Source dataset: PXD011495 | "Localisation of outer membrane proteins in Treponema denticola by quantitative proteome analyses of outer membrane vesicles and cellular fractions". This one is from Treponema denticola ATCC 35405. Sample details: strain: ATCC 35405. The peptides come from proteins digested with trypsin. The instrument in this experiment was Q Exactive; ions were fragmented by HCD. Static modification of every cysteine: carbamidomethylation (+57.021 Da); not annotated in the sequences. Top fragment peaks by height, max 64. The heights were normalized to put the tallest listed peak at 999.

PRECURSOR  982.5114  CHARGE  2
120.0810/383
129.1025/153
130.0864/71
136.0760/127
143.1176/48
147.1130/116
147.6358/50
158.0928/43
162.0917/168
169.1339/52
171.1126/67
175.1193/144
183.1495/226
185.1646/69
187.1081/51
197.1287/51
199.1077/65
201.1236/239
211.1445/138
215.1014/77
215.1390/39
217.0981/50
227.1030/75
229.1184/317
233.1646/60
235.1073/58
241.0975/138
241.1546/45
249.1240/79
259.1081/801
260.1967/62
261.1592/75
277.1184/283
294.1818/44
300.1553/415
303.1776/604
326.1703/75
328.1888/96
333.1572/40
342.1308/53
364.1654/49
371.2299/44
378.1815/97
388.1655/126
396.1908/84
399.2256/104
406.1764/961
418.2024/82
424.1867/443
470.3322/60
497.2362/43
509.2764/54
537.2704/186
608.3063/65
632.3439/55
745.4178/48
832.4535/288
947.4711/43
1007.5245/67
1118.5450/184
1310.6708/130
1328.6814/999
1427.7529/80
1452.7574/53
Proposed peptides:
#1 (ac)-FSFLVPIGNDSLTIDAGR (high)
PTMs: acetylation on the N-terminus
Molecular formula: C89H138N22O28
Theoretical neutral mass: 1963.0051 Da
Bonds covered: 11 of 17
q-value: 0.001
Protein: Uncharacterized protein (TDE_1327, Q73N29)
Protein positions: 97-114
Neutral mass: 1963.008 Da
Stretches of unproven order: F1-S2, P6-I7, G8-N9, L12-I14, A16-G17
Fragment assignments: y1+ 175.1193, y3+ 303.1776, y4+ 418.2024, y7+ 745.4178, y8+ 832.4535, y9+ 947.4711, y11+ 1118.5450, y13+ 1328.6814, y14+ 1427.7529, b2+ 277.1184, b3+ 424.1867, b4+ 537.2704, y1-NH3+ 158.0928, y13-H2O+ 1310.6708, b2-H2O+ 259.1081, b3-H2O+ 406.1764, a1+ 162.0917, a2+ 249.1240, a3+ 396.1908, a4+ 509.2764, internal IG-CO 143.1176, internal VP-CO 169.1339, internal IG 171.1126, internal PI-CO 183.1495, internal VP 197.1287, internal SL 201.1236, internal PI 211.1445, internal LT 215.1390, internal SF-H2O 217.0981, internal ID 229.1184, internal FL-CO 233.1646, internal SF 235.1073, internal FL 261.1592, internal IDA 300.1553, internal PIGND 497.2362, imm F 120.0810